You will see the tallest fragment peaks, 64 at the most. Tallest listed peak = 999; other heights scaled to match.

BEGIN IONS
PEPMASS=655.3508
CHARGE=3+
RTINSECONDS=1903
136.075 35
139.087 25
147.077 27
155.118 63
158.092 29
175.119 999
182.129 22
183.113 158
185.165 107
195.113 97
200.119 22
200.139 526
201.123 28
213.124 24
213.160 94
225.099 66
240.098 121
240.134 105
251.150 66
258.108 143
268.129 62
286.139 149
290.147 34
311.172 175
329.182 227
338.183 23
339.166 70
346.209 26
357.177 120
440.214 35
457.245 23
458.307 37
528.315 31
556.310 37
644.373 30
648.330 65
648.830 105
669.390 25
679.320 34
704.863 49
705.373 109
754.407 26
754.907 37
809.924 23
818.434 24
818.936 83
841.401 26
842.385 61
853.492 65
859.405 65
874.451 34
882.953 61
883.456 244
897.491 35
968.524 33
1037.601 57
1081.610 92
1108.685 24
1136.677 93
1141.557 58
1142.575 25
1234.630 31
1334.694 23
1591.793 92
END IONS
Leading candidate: AKEQVIHSLVYSYRDR [near certain]
PTMs: none
Chemical formula: C87H138N26O26
Calculated monoisotopic mass: 1963.0276 Da
Precursor mass error: +1.5 ppm
Matched intensity: 64%
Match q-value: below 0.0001
Protein match: 50S ribosomal protein L20 (rplT, A0ACD4B9R3)
Measured neutral mass: 1963.031 Da
Order taken from the database: A1-K2, H7-V10, Y11-R14
Matched peaks: 175.119 [y1], 200.139 [b2], 329.182 [b3], 311.172 [b3-H2O], 183.113 [b2-NH3], 258.108 [internal-EQ], 240.098 [internal-EQ-H2O], 357.177 [internal-EQV], 339.166 [internal-EQV-H2O], 251.150 [internal-IH], 225.099 [internal-HS], 859.405 [y6], 648.330 [y10^2], 842.385 [y6-NH3], 882.953 [y14^2], 1141.557 [y9-NH3], 704.863 [y11^2], 754.907 [y12^2 M+1], 556.310 [b5], 440.214 [b4-NH3], 136.075 [Y immonium], 874.451 [y14-NH3^2], 290.147 [y2], 679.320 [y5-NH3], 528.315 [a5], 158.092 [y1-NH3], 201.123 [internal-SL], 841.401 [y6-H2O], 754.407 [y12^2], 669.390 [b6], 818.434 [y13^2], 809.924 [y13-NH3^2], 338.183 [internal-IHS], 457.245 [b4], 182.129 [b2-H2O]
Probably mixed in: VLIANRGEIAVR [z=2] - 213.160 [b2], 458.307 [y4], 644.373 [y6], 853.492 [b8], 1136.677 [b11]

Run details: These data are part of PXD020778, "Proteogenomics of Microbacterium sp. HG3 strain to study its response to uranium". Sample organism: Microbacterium sp. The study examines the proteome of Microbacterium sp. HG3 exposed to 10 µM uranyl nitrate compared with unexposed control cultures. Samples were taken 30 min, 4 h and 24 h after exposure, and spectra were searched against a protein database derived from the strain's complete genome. Protease: trypsin. Instrument = Q Exactive HF.